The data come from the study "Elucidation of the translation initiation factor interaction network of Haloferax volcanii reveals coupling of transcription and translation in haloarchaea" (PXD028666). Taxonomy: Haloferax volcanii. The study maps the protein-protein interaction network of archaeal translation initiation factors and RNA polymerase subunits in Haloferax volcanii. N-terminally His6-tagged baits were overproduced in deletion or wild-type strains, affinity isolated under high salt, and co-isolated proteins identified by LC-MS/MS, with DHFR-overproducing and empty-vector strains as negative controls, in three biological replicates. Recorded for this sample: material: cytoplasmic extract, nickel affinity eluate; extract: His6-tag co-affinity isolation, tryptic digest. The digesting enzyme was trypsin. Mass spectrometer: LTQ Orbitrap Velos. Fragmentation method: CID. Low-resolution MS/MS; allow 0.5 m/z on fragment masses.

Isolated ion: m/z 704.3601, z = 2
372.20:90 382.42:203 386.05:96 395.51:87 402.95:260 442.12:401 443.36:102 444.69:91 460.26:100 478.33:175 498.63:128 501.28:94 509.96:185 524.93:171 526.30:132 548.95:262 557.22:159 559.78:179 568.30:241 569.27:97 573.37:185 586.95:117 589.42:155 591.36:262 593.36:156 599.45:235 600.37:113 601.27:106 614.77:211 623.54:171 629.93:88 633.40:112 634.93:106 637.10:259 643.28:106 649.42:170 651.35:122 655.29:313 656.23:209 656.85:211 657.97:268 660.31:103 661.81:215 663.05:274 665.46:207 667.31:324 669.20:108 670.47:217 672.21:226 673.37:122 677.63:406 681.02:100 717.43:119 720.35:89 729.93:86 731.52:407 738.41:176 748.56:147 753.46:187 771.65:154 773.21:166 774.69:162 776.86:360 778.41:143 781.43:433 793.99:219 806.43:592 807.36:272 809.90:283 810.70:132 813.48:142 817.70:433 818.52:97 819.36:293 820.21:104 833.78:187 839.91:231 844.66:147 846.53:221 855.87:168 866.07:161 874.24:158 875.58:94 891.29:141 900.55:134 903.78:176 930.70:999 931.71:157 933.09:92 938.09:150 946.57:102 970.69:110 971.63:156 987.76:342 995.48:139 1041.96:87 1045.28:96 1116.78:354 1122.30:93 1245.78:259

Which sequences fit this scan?
LRITDAFLGEESG - 0.99

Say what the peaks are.
mz,ion
478.33,y(5)
591.36,y(6)
738.41,y(7)
599.45,b(5)
670.47,b(6)
817.70,b(7)
930.70,b(8)
987.76,b(9)
1116.78,b(10)
1245.78,b(11)
460.26,y(5)-H2O
573.37,y(6)-H2O
970.69,b(9)-NH3
600.37,b(5) isotope
818.52,b(7) isotope
931.71,b(8) isotope

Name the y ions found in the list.
y5, y6 and y7.

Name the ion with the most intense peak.
That's b(8) at m/z 930.70, in other words the first 8 residues (LRITDAFL), charge 1+.

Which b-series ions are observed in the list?
b5, b6, b7, b8, b9, b10 and b11.